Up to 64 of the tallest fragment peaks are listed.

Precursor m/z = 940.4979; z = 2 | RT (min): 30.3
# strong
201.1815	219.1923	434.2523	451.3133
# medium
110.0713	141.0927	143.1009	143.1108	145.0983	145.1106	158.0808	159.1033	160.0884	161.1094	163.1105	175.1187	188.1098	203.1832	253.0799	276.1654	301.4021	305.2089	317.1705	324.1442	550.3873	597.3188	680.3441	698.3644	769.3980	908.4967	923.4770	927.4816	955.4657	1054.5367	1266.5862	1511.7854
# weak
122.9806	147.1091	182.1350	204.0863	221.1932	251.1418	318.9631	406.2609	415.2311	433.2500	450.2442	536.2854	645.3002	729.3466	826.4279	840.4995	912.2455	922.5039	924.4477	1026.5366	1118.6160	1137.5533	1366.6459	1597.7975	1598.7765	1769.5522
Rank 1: [iTRAQ8plex]-EYTAGEVM[Oxidation]EVK[iTRAQ8plex]
Probability correct: 99%
Alternative assignments: none in contention
Molecular formula: C68[13C]14H134N18[15N]2O27S
Precursor mass error: -2.4 ppm
Intensity explained: 35%
Cleavages seen: 9 of 10
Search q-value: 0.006
Precursor neutral mass: 1878.981 Da
Order not shown by the fragments: M8-E9
Annotated peaks:
ion	m/z
y1	451.3133
y2	550.3873
b1	434.2523
b2	597.3188
b3	698.3644
b4	769.3980
b5	826.4279
b6	955.4657
b7	1054.5367
y5-NH3	908.4967
b3-H2O	680.3441
a1	406.2609
a7	1026.5366

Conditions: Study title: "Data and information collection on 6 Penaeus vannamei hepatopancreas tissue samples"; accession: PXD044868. The specimen is from Penaeus vannamei. Sample details: material: hepatopancreas; treatment: white spot syndrome virus infection; time: 12 h post infection. Enzyme: trypsin. Instrument | Q Exactive HF.